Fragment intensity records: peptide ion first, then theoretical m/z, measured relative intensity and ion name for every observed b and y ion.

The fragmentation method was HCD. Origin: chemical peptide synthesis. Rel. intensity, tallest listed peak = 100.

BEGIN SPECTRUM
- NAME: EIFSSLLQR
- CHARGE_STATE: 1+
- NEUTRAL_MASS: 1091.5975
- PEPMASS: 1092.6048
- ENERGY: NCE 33
#Ion m/z,height [%],ion
175.119,100,y1
243.134,36,b2
303.178,18,y2
390.202,22,b3
416.262,16,y3
477.234,15,b4
529.346,15,y4
564.266,21,b5
616.378,19,y5
677.350,29,b6
703.410,9,y6
790.435,16,b7
850.478,11,y7
918.493,4,b8
963.562,54,y8
END SPECTRUM

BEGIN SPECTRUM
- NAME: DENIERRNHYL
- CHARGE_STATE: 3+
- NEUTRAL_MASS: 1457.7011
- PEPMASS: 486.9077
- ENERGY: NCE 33
#Ion m/z,height [%],ion
132.102,65,y1
245.077,34,b2
295.165,32,y2
359.120,9,b3
432.224,4,y3
457.228,7,b7^2
494.260,23,y7^2
514.249,23,b8^2
550.802,29,y8^2
582.779,78,b9^2
607.823,100,y9^2
672.344,17,y10^2
702.368,1,y5
END SPECTRUM

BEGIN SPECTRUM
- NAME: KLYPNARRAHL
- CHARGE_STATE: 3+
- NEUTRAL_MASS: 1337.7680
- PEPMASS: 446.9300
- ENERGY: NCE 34
#Ion m/z,height [%],ion
242.186,1,b2
269.161,1,y2
467.770,20,y8^2
549.302,81,y9^2
605.844,100,y10^2
END SPECTRUM

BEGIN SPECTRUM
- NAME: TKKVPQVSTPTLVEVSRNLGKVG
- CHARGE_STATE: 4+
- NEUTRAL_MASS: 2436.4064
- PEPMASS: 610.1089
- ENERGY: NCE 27
#Ion m/z,height [%],ion
175.108,12,y2
341.716,12,b6^2
391.250,25,b7^2
434.766,12,b8^2
457.313,6,b4
485.290,31,b9^2
490.288,50,y14^3
579.336,6,y11^2
587.351,6,y6
635.878,6,y12^2
640.882,6,b12^2
661.041,19,y19^3
686.401,6,y13^2
734.928,100,y14^2
736.762,6,y21^3
785.452,19,y15^2
828.968,50,y16^2
878.502,12,y17^2
969.573,12,b9
END SPECTRUM

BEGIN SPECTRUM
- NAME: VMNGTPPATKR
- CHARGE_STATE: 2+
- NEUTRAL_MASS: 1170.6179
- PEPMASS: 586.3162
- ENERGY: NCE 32
#Ion m/z,height [%],ion
175.119,5,y1
231.116,14,b2
286.679,1,y5^2
303.214,1,y2
335.206,18,y6^2
345.159,4,b3
385.730,2,y7^2
402.181,2,b4
471.262,10,y9^2
503.228,3,b5
536.782,8,y10^2
572.352,10,y5
669.404,100,y6
770.452,7,y7
827.473,17,y8
941.516,33,y9
1072.557,2,y10
END SPECTRUM

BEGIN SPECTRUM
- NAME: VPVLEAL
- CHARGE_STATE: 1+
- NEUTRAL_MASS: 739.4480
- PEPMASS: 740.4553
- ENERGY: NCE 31
#Ion m/z,height [%],ion
197.128,100,b2
203.139,16,y2
296.197,64,b3
409.281,42,b4
445.266,12,y4
538.324,64,b5
609.361,29,b6
641.387,25,y6
END SPECTRUM